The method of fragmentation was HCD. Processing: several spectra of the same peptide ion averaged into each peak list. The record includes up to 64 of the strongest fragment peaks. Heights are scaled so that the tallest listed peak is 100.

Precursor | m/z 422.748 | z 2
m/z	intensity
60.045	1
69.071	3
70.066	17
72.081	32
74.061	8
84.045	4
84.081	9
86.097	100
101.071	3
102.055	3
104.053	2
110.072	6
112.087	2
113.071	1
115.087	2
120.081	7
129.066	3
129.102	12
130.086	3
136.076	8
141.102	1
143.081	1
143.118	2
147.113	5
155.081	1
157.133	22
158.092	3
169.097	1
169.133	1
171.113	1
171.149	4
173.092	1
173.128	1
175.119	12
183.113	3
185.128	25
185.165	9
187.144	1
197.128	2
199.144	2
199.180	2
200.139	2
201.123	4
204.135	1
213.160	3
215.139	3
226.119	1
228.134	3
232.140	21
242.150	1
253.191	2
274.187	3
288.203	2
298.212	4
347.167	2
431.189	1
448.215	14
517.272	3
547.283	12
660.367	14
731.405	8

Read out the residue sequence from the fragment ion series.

The 2+ precursor ion, m/z 422.748, has neutral mass 843.481 Da.

y series | from C-terminus | start H2O + H+ (19.018):
y1 175.119: +156.101 = R
y2 232.140: +57.021 = G
y3 347.167: +115.027 = D
y4 448.215: +101.048 = T
y5 547.283: +99.068 = V
y6 660.367: +113.084 = L/I
y7 731.405: +71.038 = A
Difference between MH+ and the last y ion: 113.08 = L/I

b fragments, read from the N-terminus, starting with one proton (1.007):
b2 185.128: +184.121 = a gap that may be A + L/I (this step gives no order)
b3 298.212: +113.084 = L/I

Answer: the peptide is IALVTDGR, with calculated mass 843.481 Da. The masses do not tell L from I, so that choice is not read from the ladders.

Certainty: firm, 99%
Annotated peaks: y1 = 175.119; y2 = 232.140; y3 = 347.167; y4 = 448.215; y5 = 547.283; y6 = 660.367; y7 = 731.405; b2 = 185.128; b3 = 298.212; y1-NH3 = 158.092; y4-NH3 = 431.189; a2 = 157.133; VT-CO internal = 173.128; VT-H2O internal = 183.113; LV-CO internal = 185.165; VT internal = 201.123; LV internal = 213.160; Imm-V = 72.081; Imm-T = 74.061; Imm-L/I = 86.097; Imm-R-NH3 = 112.087